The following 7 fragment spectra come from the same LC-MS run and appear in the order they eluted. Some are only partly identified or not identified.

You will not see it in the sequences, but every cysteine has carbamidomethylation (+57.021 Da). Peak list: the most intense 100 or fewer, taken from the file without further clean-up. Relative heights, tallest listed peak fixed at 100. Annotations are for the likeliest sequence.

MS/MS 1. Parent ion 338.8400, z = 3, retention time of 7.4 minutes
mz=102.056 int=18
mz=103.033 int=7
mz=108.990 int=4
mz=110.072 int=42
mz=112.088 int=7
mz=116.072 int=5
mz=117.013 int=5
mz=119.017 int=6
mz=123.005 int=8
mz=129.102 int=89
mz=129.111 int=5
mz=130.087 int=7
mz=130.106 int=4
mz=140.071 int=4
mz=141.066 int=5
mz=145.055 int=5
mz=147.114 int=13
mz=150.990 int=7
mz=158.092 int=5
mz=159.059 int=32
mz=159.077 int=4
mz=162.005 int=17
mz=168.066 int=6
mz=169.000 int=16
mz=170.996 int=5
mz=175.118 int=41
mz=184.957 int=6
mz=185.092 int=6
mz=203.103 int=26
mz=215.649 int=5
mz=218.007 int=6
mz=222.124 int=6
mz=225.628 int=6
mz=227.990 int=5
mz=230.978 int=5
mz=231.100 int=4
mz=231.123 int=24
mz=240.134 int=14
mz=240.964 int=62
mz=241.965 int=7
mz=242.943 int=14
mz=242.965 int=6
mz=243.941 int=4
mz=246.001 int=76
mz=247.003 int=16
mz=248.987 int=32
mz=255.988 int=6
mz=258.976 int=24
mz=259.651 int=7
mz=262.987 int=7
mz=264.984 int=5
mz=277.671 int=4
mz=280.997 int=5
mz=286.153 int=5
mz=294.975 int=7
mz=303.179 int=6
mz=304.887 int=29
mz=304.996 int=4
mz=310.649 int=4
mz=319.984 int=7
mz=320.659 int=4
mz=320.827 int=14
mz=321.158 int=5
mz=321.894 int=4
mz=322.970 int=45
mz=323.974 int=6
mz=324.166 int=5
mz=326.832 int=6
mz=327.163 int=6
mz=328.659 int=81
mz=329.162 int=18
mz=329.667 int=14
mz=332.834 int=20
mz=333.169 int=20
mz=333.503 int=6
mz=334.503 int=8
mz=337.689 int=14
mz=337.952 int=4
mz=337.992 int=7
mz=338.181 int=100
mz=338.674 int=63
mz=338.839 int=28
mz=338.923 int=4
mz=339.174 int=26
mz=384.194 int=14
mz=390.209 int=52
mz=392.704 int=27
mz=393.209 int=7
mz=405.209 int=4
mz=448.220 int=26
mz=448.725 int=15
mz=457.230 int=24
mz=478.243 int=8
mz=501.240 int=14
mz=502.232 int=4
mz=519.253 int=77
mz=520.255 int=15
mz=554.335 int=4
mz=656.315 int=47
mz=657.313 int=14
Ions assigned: 175.12 [y1], 303.18 [y2], 390.21 [y3], 519.25 [y4], 656.32 [y5], 328.66 [y5(2+)], 392.70 [y6(2+)], 457.23 [y7(2+)], 231.10 [b2], 158.09 [y1-17], 286.15 [y2-17], 501.24 [y4-18], 502.23 [y4-17], 384.19 [y6-17(2+)], 448.22 [y7-18(2+)], 478.24 [b4-18], 203.10 [a2], 332.83 [precursor-18(3+)], 338.84 [precursor(3+)], 102.06 [E immonium], 110.07 [H immonium], 112.09 [R-17 immonium], 329.16 [y5(2+)+i], 329.67 [y5(2+)+2i], 333.17 [precursor-18(3+)+i], 333.50 [precursor-18(3+)+2i], 339.17 [precursor(3+)+i], 393.21 [y6(2+)+i], 448.73 [y7-18(2+)+i], 520.26 [y4+i], 657.31 [y5+i]
Candidate sequences:
  TEKHESQR [90%]
Backbone bonds with an ion: 7 of 7

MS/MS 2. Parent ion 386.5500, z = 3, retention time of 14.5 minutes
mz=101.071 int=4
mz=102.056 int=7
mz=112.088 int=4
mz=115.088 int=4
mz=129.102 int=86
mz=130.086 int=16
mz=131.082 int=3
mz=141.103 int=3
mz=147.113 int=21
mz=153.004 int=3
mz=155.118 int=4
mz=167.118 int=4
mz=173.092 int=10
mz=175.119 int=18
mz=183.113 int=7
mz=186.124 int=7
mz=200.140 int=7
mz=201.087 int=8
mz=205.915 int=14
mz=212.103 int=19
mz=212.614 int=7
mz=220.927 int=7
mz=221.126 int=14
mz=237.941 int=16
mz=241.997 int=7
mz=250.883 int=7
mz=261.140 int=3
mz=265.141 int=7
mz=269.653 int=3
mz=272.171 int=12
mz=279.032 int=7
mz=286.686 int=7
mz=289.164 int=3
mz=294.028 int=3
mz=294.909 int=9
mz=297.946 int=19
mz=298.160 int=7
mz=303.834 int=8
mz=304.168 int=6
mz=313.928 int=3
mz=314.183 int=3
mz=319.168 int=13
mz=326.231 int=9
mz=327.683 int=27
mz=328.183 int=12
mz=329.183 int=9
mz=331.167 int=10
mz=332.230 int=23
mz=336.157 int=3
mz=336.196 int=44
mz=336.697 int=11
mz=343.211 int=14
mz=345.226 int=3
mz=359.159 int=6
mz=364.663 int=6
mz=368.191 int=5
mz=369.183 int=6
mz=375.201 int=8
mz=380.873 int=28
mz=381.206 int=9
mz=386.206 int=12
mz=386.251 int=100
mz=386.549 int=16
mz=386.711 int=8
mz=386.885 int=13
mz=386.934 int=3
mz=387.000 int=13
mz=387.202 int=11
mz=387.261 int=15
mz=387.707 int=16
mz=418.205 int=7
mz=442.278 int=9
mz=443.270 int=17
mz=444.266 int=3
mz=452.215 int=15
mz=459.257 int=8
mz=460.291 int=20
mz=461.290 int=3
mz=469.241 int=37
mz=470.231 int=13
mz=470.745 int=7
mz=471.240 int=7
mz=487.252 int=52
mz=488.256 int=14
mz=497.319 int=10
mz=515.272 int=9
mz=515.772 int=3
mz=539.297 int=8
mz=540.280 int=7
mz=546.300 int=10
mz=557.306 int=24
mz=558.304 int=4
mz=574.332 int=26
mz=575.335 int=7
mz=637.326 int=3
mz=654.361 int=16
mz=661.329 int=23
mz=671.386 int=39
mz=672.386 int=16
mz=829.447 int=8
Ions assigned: 147.11 [y1], 332.23 [y3], 460.29 [y4], 574.33 [y5], 671.39 [y6], 336.20 [y6(2+)], 829.45 [y8], 515.27 [y10(2+)], 200.14 [b2], 329.18 [b3], 487.25 [b5], 129.10 [y1-18], 130.09 [y1-17], 442.28 [y4-18], 557.31 [y5-17], 654.36 [y6-17], 327.68 [y6-17(2+)], 470.75 [y9-18(2+)], 471.24 [y9-17(2+)], 183.11 [b2-17], 368.19 [b4-18], 469.24 [b5-18], 470.23 [b5-17], 459.26 [a5], 380.87 [precursor-17(3+)], 386.55 [precursor(3+)], 173.09 [internal AE-28], 186.12 [internal GK], 201.09 [internal AE], 212.10 [internal PN], 314.18 [internal QGK], 359.16 [internal AEGT], 101.07 [Q immonium], 102.06 [E immonium], 328.18 [y6-17(2+)+i], 336.70 [y6(2+)+i], 381.21 [precursor-17(3+)+i], 386.89 [precursor(3+)+i], 461.29 [y4+i], 488.26 [b5+i], 515.77 [y10(2+)+i], 558.30 [y5-17+i], 575.34 [y5+i], 672.39 [y6+i]
Candidate sequences:
  KAEGTPNQGKK [99%]
Backbone bonds with an ion: 8 of 10
Protein's organism: Homo sapiens

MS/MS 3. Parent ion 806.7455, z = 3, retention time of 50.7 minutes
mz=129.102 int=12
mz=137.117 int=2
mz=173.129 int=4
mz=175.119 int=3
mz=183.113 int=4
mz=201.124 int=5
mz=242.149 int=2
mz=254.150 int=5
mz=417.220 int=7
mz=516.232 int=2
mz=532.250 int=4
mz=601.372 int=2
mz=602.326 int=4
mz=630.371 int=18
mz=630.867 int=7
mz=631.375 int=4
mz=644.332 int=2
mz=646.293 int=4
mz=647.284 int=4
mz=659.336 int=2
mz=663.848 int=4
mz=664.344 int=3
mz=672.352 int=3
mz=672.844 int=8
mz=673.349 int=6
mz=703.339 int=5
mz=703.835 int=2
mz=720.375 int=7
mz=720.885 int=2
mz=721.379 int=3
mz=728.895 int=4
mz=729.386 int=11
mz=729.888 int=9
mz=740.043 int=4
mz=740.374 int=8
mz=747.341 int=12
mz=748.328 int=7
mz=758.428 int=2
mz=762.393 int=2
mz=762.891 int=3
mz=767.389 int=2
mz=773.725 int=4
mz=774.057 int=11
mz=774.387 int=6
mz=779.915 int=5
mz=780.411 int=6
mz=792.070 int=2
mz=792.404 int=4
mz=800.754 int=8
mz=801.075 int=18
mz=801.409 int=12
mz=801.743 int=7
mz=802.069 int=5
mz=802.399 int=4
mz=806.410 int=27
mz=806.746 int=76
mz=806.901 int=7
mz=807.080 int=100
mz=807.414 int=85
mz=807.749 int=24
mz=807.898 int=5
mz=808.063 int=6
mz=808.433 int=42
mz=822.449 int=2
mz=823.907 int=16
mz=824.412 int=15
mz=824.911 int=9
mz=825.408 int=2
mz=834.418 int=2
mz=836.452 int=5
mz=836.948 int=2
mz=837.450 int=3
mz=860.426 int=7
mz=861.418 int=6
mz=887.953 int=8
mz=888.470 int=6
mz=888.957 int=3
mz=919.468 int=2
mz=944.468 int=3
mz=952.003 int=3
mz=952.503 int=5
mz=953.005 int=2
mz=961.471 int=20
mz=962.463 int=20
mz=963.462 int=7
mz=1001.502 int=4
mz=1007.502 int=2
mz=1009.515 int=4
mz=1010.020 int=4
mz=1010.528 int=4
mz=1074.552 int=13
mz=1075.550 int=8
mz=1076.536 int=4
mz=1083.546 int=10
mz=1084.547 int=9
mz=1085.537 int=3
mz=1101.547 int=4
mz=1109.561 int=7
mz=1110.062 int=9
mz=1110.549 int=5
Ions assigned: 175.12 [y1], 417.22 [y3], 532.25 [y4], 646.29 [y5], 747.34 [y6], 860.43 [y7], 961.47 [y8], 1074.55 [y9], 659.34 [y11(2+)], 780.41 [y13(2+)], 887.95 [y16(2+)], 952.00 [y17(2+)], 1009.52 [y18(2+)], 1109.56 [y20(2+)], 740.04 [y20(3+)], 773.73 [y21(3+)], 201.12 [b2], 516.23 [b5], 644.33 [b6], 1101.55 [b11], 672.84 [b13(2+)], 729.39 [b14(2+)], 779.92 [b15(2+)], 836.45 [b16(2+)], 1001.50 [b19(2+)], 183.11 [b2-18], 254.15 [b3-18], 1083.55 [b11-18], 663.85 [b13-18(2+)], 720.38 [b14-18(2+)], 720.89 [b14-17(2+)], 173.13 [a2], 800.75 [precursor-18(3+)], 801.08 [precursor-17(3+)], 806.75 [precursor(3+)], 664.34 [b13-18(2+)+i], 673.35 [b13(2+)+i], 729.89 [b14(2+)+i], 740.37 [y20(3+)+i], 774.06 [y21(3+)+i], 774.39 [y21(3+)+2i], 801.41 [precursor-17(3+)+i], 801.74 [precursor-17(3+)+2i], 807.08 [precursor(3+)+i], 807.41 [precursor(3+)+2i], 807.75 [precursor(3+)+3i], 836.95 [b16(2+)+i], 837.45 [b16(2+)+2i], 952.50 [y17(2+)+i], 953.01 [y17(2+)+2i], 1010.02 [y18(2+)+i], 1010.53 [y18(2+)+2i], 1075.55 [y9+i], 1084.55 [b11-18+i], 1110.06 [y20(2+)+i]
Candidate sequences:
  VTAEDKGTGNKN[Deamidated]KITITNDQNR [95%]
Backbone bonds with an ion: 15 of 21
Protein's organism: Homo sapiens

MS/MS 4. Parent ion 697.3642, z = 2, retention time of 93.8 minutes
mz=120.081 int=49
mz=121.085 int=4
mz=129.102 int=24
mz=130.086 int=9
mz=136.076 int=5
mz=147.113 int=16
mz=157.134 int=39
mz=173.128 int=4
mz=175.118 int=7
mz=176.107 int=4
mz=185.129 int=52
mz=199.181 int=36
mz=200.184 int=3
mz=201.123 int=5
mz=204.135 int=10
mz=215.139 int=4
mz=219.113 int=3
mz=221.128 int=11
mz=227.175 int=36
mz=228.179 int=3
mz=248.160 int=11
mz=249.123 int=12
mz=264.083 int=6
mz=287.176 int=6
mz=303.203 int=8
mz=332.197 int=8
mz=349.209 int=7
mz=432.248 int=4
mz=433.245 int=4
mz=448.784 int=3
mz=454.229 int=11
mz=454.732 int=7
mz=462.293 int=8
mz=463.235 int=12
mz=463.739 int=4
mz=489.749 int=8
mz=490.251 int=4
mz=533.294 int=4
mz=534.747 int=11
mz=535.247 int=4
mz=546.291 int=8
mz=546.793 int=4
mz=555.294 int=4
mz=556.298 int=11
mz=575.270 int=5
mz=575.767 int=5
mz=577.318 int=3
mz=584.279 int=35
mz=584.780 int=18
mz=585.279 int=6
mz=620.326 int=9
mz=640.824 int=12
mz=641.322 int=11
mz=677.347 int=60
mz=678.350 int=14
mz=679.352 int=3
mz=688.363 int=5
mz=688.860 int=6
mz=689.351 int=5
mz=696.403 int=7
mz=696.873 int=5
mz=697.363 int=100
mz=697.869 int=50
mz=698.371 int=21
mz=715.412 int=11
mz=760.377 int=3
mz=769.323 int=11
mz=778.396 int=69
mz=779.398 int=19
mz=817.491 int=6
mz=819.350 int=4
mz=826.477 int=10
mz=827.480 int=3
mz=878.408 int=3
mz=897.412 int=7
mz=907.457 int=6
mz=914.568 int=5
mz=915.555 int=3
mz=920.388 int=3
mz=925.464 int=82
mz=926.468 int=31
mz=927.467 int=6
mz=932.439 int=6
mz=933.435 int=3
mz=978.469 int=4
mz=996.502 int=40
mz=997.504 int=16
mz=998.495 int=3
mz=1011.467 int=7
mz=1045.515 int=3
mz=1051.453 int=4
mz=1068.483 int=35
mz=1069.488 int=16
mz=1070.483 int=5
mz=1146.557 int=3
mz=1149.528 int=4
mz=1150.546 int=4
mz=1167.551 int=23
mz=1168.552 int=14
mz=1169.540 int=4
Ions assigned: 147.11 [y1], 204.14 [y2], 303.20 [y3], 432.25 [y4], 533.29 [y5], 620.33 [y6], 677.35 [y7], 778.40 [y8], 925.46 [y9], 463.24 [y9(2+)], 996.50 [y10], 555.29 [y11(2+)], 129.10 [y1-18], 130.09 [y1-17], 907.46 [y9-18], 454.23 [y9-18(2+)], 489.75 [y10-18(2+)], 546.29 [y11-18(2+)], 688.36 [precursor-18(2+)], 688.86 [precursor-17(2+)], 157.13 [internal IA-28], 185.13 [internal IA], 219.11 [internal AF], 221.13 [internal FT-28], 249.12 [internal FT], 332.20 [internal IAF], 433.25 [internal IAFT], 120.08 [F immonium], 121.09 [F immonium+i], 454.73 [y9-18(2+)+i], 463.74 [y9(2+)+i], 490.25 [y10-18(2+)+i], 546.79 [y11-18(2+)+i], 678.35 [y7+i], 679.35 [y7+2i], 779.40 [y8+i], 926.47 [y9+i], 927.47 [y9+2i], 997.50 [y10+i]
Candidate sequences:
  [Acetyl]-NKIAFTGSTEVGK [50%]
  NK[Acetyl]IAFTGSTEVGK [40%]
Protein's organism: Homo sapiens

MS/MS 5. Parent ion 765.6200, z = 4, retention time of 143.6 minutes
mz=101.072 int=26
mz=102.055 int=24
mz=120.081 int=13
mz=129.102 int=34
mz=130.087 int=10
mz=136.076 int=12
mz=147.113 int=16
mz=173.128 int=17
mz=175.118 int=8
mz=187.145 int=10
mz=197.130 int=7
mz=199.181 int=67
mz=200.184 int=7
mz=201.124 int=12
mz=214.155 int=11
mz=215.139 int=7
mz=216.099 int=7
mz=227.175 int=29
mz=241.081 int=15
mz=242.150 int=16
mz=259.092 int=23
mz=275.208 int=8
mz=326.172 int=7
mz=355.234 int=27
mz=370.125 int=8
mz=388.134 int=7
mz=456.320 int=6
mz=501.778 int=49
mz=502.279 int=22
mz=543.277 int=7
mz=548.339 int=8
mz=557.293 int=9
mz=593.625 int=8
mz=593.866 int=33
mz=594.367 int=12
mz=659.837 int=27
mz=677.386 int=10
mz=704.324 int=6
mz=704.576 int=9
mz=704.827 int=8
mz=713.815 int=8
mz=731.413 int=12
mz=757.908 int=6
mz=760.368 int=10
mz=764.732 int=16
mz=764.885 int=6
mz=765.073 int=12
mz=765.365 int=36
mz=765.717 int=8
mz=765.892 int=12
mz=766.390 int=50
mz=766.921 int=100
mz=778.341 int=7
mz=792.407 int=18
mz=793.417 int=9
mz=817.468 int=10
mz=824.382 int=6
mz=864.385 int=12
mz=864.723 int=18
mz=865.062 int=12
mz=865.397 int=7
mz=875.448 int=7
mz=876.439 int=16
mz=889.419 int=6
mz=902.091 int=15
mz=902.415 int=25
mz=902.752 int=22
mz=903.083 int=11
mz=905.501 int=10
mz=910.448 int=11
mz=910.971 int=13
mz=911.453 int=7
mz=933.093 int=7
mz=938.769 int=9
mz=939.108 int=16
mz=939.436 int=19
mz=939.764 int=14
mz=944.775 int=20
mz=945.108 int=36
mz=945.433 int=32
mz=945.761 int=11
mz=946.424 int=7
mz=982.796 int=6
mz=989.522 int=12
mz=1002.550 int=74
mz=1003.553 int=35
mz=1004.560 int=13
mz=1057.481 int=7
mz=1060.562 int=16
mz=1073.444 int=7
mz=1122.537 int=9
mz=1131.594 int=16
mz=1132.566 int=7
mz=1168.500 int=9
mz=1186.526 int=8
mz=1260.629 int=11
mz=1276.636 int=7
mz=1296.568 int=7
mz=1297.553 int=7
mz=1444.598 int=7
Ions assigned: 147.11 [y1], 275.21 [y2], 548.34 [y5], 677.39 [y6], 792.41 [y7], 905.50 [y8], 1002.55 [y9], 501.78 [y9(2+)], 1131.59 [y10], 1260.63 [y11], 824.38 [y14(2+)], 864.39 [y22(3+)], 902.09 [y23(3+)], 944.78 [y24(3+)], 227.18 [b2], 355.23 [b3], 129.10 [y1-18], 130.09 [y1-17], 557.29 [y10-18(2+)], 199.18 [a2], 326.17 [internal PLD], 370.13 [internal EEE-18], 388.13 [internal EEE], 101.07 [Q immonium], 102.06 [E immonium], 200.18 [a2+i], 502.28 [y9(2+)+i], 793.42 [y7+i], 864.72 [y22(3+)+i], 865.06 [y22(3+)+2i], 865.40 [y22(3+)+3i], 945.11 [y24(3+)+i], 1003.55 [y9+i], 1004.56 [y9+2i]
Candidate sequences:
  LLQIIDRDGEEEEEEEEPLDESSVKK isolated at M+1 [90%]
Backbone bonds with an ion: 13 of 25
Protein's organism: Homo sapiens

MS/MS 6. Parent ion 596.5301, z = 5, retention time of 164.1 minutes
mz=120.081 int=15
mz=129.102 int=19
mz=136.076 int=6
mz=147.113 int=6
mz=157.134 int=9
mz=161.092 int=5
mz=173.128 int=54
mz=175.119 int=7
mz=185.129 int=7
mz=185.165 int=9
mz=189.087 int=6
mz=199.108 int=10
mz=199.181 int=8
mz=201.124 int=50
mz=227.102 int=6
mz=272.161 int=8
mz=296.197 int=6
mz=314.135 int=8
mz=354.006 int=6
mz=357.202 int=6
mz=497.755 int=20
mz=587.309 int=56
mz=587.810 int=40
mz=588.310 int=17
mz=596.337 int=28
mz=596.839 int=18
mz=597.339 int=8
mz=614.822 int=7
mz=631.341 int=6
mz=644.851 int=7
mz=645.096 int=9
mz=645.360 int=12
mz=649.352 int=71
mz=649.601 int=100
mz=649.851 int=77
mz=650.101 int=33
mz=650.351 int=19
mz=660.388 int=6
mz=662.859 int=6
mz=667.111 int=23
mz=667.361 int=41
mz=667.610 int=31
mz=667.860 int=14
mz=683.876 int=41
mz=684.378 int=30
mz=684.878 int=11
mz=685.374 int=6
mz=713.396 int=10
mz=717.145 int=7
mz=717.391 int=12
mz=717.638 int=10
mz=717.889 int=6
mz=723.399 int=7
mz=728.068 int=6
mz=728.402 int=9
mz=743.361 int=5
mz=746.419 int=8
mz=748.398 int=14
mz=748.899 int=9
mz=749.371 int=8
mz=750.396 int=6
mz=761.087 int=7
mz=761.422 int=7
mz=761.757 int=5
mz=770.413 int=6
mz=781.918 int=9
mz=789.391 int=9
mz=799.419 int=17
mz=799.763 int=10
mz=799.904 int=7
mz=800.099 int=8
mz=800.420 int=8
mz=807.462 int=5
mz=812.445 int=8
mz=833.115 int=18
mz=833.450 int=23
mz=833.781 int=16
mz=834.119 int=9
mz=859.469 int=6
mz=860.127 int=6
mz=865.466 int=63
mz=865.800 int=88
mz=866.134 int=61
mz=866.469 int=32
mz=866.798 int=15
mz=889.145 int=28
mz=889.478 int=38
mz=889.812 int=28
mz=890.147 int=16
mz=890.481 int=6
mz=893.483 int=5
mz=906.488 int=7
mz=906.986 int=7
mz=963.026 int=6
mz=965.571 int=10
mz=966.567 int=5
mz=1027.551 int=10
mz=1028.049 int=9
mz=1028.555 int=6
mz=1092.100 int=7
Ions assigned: 175.12 [y1], 713.40 [y6], 357.20 [y6(2+)], 683.88 [y12(2+)], 748.40 [y13(2+)], 812.45 [y14(2+)], 906.49 [y16(2+)], 963.03 [y17(2+)], 1027.55 [y18(2+)], 728.07 [y19(3+)], 761.09 [y20(3+)], 833.12 [y22(3+)], 865.47 [y23(3+)], 889.15 [y24(3+)], 201.12 [b2], 296.20 [b3-18], 173.13 [a2], 272.16 [internal SLA], 314.14 [internal PTD], 684.38 [y12(2+)+i], 684.88 [y12(2+)+2i], 685.37 [y12(2+)+3i], 728.40 [y19(3+)+i], 748.90 [y13(2+)+i], 761.42 [y20(3+)+i], 761.76 [y20(3+)+2i], 833.45 [y22(3+)+i], 833.78 [y22(3+)+2i], 834.12 [y22(3+)+3i], 865.80 [y23(3+)+i], 866.13 [y23(3+)+2i], 866.47 [y23(3+)+3i], 889.48 [y24(3+)+i], 889.81 [y24(3+)+2i], 890.15 [y24(3+)+3i], 906.99 [y16(2+)+i], 1028.05 [y18(2+)+i], 1028.56 [y18(2+)+2i]
Candidate sequences:
  ISLAPTDVKELSTKEPGRTLEPQELAR [99%]
Backbone bonds with an ion: 14 of 26
Protein's organism: Homo sapiens

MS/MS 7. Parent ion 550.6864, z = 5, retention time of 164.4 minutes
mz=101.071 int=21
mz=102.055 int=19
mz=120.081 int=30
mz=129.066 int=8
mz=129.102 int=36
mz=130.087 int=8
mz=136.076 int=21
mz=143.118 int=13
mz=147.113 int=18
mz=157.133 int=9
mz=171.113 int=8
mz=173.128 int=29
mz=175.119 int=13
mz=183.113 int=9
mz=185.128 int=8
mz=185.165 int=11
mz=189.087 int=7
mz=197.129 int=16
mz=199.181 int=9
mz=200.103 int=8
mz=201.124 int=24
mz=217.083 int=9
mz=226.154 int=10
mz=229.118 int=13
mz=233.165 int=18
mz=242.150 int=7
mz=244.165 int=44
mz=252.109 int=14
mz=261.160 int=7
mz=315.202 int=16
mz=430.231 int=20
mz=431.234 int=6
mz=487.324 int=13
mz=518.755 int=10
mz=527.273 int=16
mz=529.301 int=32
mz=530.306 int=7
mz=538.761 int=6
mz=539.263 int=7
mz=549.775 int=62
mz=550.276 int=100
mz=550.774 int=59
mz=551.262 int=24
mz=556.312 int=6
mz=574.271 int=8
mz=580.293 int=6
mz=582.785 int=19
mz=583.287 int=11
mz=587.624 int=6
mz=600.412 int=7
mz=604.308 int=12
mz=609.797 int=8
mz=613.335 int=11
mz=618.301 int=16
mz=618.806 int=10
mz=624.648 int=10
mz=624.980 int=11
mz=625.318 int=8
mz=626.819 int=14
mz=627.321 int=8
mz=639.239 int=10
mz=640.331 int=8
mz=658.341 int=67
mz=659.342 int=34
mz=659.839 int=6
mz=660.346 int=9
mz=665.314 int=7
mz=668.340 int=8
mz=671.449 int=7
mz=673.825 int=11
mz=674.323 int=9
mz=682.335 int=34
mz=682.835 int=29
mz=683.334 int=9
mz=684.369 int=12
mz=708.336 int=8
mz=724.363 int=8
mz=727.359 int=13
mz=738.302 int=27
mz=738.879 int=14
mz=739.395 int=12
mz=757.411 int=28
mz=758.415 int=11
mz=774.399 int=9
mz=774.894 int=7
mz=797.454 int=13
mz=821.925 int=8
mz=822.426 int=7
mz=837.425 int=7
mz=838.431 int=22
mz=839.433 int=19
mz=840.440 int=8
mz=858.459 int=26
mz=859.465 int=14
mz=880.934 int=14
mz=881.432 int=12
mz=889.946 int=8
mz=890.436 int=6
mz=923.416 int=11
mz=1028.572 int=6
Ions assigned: 147.11 [y1], 244.17 [y2], 315.20 [y3], 430.23 [y4], 529.30 [y5], 658.34 [y6], 757.41 [y7], 858.46 [y8], 1028.57 [y10], 252.11 [b2], 639.24 [b5], 738.30 [b6], 923.42 [b8], 518.76 [b9(2+)], 582.79 [b10(2+)], 618.30 [b11(2+)], 682.34 [b12(2+)], 738.88 [b13(2+)], 774.40 [b14(2+)], 889.95 [b17(2+)], 129.10 [y1-18], 130.09 [y1-17], 226.15 [y2-18], 640.33 [y6-18], 739.40 [y7-18], 574.27 [b10-17(2+)], 609.80 [b11-17(2+)], 673.83 [b12-17(2+)], 880.93 [b17-18(2+)], 143.12 [internal GL-28], 157.13 [internal IA-28], 171.11 [internal GL], 173.13 [internal TV-28], 183.11 [internal TV-18], 185.13 [internal IA], 200.10 [internal QA], 201.12 [internal TV], 229.12 [internal EV], 242.15 [internal LQ], 101.07 [Q immonium], 102.06 [E immonium], 431.23 [y4+i], 530.31 [y5+i], 583.29 [b10(2+)+i], 618.81 [b11(2+)+i], 659.34 [y6+i], 660.35 [y6+2i], 674.32 [b12-17(2+)+i], 682.84 [b12(2+)+i], 683.33 [b12(2+)+2i], 758.42 [y7+i], 774.89 [b14(2+)+i], 859.47 [y8+i], 881.43 [b17-18(2+)+i]
Candidate sequences:
  NHEEEVKGLQAQIASSGLTVEVDAPK [99%]
Backbone bonds with an ion: 20 of 25
Protein's organism: Homo sapiens

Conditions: The sample was obtained from Homo sapiens. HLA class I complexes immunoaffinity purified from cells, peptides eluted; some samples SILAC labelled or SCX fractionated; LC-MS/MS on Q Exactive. Fragmentation: HCD.